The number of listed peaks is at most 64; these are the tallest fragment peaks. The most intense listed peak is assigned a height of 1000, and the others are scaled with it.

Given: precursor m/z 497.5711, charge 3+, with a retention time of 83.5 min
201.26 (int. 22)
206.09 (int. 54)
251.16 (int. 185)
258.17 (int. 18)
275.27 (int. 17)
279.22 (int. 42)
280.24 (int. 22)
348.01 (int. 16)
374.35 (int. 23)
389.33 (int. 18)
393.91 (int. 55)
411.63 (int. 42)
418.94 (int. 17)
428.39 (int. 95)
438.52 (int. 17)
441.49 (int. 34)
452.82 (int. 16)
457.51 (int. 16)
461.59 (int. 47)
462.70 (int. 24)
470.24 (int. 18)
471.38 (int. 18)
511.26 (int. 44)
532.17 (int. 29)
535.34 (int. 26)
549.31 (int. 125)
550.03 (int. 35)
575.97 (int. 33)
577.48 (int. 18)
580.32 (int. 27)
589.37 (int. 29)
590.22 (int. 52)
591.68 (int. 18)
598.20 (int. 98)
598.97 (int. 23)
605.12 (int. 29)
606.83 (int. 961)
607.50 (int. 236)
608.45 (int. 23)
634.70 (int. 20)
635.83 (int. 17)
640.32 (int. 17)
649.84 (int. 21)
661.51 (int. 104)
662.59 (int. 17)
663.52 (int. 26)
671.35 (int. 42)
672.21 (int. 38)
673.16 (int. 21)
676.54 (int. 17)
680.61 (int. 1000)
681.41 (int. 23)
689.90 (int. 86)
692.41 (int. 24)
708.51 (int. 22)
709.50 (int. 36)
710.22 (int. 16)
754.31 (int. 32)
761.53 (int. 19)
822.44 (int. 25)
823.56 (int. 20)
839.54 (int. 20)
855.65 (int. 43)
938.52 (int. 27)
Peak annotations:
| m/z | ion |
|---|---|
| 374.35 | y3 |
| 511.26 | y4 |
| 754.31 | y6 |
| 428.39 | y7^2+ |
| 549.31 | y9^2+ |
| 606.83 | y10^2+ |
| 680.61 | y11^2+ |
| 279.22 | b2 |
| 251.16 | a2 |
| 598.20 | y10-H2O^2+ or y10-NH3^2+ |
Rank 1: MFDLETNEHVQK
Reliability: confident
Modified residues: none
Monoisotopic mass: 1489.6871 Da
Explained intensity: 60%
Bonds covered: 7 of 11
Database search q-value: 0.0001
From protein: A-type potassium channel modulatory protein DPP6 (DPP6, P42659)
Location: 571-582
Residues the ladder does not order: L4-E5, N7-E8, V10-K12

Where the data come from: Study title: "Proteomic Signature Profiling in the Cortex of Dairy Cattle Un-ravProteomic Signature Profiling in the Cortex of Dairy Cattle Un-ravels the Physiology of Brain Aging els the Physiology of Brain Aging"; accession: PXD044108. Taxonomy: Bos taurus. Conditions of this sample: material: brain cortex; health: healthy; treatment: aged (16-24 years). Proteins were subjected to digestion with trypsin. How were the spectra acquired? On LTQ Orbitrap, using CID. Fragment m/z values are accurate only to about 0.5.